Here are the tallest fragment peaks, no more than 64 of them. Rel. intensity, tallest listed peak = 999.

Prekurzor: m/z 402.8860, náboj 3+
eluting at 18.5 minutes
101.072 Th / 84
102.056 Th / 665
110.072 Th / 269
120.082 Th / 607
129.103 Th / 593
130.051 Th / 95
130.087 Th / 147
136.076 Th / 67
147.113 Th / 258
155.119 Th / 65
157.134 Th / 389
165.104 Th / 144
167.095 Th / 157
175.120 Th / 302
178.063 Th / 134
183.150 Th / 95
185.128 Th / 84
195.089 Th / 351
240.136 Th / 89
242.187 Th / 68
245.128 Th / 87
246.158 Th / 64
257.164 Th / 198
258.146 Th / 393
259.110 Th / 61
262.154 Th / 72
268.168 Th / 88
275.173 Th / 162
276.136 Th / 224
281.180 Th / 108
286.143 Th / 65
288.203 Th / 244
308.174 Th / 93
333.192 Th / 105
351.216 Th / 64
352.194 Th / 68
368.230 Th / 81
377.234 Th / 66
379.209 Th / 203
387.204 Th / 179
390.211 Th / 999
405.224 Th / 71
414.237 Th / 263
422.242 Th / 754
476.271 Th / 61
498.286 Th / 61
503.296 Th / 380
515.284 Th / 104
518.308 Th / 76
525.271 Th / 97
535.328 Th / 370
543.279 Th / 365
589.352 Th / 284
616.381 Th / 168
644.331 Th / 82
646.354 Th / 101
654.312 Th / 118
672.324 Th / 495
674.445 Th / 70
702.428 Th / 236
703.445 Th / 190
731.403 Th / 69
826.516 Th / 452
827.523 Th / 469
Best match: KLGDEELFQK, 99%
Mods: none | Precursor error: +5.8 ppm | Share of listed intensity explained: 45% | Backbone bonds with an ion: 7 of 9 | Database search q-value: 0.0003 | From protein: 4Fe-4S ferredoxin-type, iron-sulphur binding domain protein (DEACI_0458, A0A8S0W6G6) | Residues: 198-207 | Taxon: Acididesulfobacillus acetoxydans
Fragment assignments:
imm Q: 101.072
imm E: 102.056
imm F: 120.082
y1-H2O: 129.103
y1-NH3: 130.087
y1: 147.113
b2: 242.187
y2-H2O: 257.164
y2-NH3: 258.146
y4(2+): 268.168
y2: 275.173
LGD internal: 286.143
b4: 414.237
y3: 422.242
a5: 515.284
b5-H2O: 525.271
y4: 535.328
b5: 543.279
a6: 644.331
y5-H2O: 646.354
b6-H2O: 654.312
b6: 672.324
Another precursor seems to contribute: ALGHPILLGASR/3 at m/z 402.25, with y1 175.120, b2 185.128, y2 262.154, y3 333.192, b4 379.209, y4 390.211, y5 503.296, b6 589.352, y6 616.381, y8 826.516

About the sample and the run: The sample derives from Acididesulfobacillus acetoxydans. Experimental condition: strain: DSM 29876; material: cells; medium: anoxic basal medium with glycerol and yeast extract; time: mid-exponential phase; treatment: sulfate as electron acceptor (20 mM sulfate). Enzyme: trypsin. Instrument: Orbitrap Exploris 480 (fragmentation by HCD).